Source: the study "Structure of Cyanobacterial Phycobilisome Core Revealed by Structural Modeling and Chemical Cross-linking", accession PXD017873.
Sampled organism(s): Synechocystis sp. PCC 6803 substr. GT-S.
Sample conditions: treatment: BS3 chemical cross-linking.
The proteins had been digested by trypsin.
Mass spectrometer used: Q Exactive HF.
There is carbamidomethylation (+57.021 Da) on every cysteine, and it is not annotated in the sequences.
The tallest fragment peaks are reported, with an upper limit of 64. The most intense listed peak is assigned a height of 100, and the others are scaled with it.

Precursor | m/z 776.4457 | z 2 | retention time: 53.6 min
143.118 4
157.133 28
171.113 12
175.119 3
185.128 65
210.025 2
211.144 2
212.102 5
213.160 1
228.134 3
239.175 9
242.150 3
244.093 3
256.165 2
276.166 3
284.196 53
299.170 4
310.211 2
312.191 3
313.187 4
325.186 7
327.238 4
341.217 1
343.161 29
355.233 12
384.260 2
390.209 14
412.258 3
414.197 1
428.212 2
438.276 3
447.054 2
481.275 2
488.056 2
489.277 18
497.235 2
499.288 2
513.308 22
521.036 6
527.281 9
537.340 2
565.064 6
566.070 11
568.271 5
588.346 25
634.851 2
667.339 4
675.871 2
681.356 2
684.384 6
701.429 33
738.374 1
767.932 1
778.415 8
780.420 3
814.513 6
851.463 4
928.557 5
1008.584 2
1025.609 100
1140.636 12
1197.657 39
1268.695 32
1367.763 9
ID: AIVAGDPNIIVVNTR (very strong, 99%)
Explained intensity: 87%
Bond coverage: 13 of 14
Protein match: Phycobiliprotein ApcE (apcE, Q55544)
Measured neutral mass: 1550.877 Da
Peptide ends: one end was not made by the enzyme
Ions assigned: 143.118: int. VA-CO; 157.133: a2; 171.113: int. VA; 175.119: y1; 185.128: b2; 212.102: int. PN; 213.160: int. IV; 228.134: int. NI; 244.093: int. AGD; 276.166: y2; 284.196: b3; 313.187: int. VVN; 325.186: int. PNI; 327.238: a4; 341.217: int. NII; 343.161: int. VAGD; 355.233: b4; 384.260: a5; 390.209: y3; 412.258: b5; 489.277: y4; 499.288: a6; 513.308: y9++; 527.281: b6; 537.340: int. PNIIV; 588.346: y5; 634.851: y12++; 675.871: y13-NH3++; 684.384: y13++; 701.429: y6; 738.374: b8; 767.932: precursor-NH3++; 814.513: y7; 851.463: b9; 928.557: y8; 1008.584: y9-NH3; 1025.609: y9; 1140.636: y10; 1197.657: y11; 1268.695: y12; 1367.763: y13